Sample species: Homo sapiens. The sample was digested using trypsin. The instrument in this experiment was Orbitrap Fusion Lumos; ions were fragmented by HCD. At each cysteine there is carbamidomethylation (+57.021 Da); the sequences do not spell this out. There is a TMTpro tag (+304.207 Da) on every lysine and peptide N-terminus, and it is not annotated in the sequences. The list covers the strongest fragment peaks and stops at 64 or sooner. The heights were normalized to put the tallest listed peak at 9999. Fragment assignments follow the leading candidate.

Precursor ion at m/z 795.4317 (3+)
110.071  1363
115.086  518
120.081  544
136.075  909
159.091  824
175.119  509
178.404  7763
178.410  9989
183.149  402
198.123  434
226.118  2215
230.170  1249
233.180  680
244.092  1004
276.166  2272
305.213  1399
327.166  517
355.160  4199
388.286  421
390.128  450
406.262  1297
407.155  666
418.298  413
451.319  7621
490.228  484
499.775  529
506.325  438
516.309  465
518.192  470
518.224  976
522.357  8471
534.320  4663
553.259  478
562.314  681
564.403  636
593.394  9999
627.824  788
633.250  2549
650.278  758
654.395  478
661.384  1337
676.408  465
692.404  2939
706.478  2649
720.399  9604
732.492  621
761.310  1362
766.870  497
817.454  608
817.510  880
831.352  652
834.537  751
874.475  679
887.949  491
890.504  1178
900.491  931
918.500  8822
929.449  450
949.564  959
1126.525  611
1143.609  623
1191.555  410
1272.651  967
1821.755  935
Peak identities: 136.075 [imm(Y)], 159.091 [imm(W)], 198.123 [internal PQ-CO], 226.118 [internal PQ], 244.092 [internal DQ], 305.213 [cleaved tag], 327.166 [internal TPQ], 355.160 [internal PQE], 406.262 [b(1)], 407.155 [internal YDQ], 451.319 [y(1)], 506.325 [a(2)], 516.309 [b(2)-H2O], 518.224 [internal PQEY], 522.357 [y(2)], 534.320 [b(2)], 553.259 [internal PTPQE], 593.394 [y(3)], 633.250 [internal PQEYD], 692.404 [a(3)], 706.478 [y(4)], 720.399 [b(3)], 761.310 [internal PQEYDQ], 817.454 [b(4)], 817.510 [y(5)-NH3], 834.537 [y(5)], 890.504 [a(5)], 900.491 [b(5)-H2O], 918.500 [b(5)], 949.564 [y(6)], 1143.609 [b(7)], 1272.651 [b(8)]
Rank 1: TQWPTPQEYDQLAAK [0.99]
Elemental formula: C96[13C]14H168N22[15N]4O32
Precursor mass error: +2.7 ppm
Measured neutral mass: 2383.273 Da
Residues whose order the peaks leave open: P6-Q7